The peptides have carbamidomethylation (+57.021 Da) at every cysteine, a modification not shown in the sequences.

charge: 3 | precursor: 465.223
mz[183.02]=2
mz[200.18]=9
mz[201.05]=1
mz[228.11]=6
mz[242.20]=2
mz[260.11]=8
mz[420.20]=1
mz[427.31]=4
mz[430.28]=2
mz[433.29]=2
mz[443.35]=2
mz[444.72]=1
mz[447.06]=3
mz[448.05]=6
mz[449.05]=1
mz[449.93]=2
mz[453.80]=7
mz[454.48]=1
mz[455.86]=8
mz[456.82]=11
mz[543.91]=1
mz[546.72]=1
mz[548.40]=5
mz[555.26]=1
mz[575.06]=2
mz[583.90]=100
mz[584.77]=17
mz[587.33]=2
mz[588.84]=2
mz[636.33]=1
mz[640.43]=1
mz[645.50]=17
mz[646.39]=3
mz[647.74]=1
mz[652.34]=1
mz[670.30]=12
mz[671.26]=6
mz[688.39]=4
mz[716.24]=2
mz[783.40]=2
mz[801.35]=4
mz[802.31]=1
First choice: NIAM[Oxidation]GYVSSGNHK (80%)
Marked peaks:
m/z 548.40: y10++
m/z 583.90: y11++
m/z 228.11: b2+
m/z 200.18: a2+

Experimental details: Sampled organism(s): Ceratopteris richardii. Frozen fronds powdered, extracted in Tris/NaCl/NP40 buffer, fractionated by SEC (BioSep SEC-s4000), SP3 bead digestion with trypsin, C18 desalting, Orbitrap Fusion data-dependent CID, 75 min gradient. Sample details: run type: fraction series; material: frond extract; extract: native extract, size exclusion chromatography. Cleavage enzyme: trypsin. Instrument: Orbitrap Fusion. MS2 resolution: low (0.5 m/z tolerance).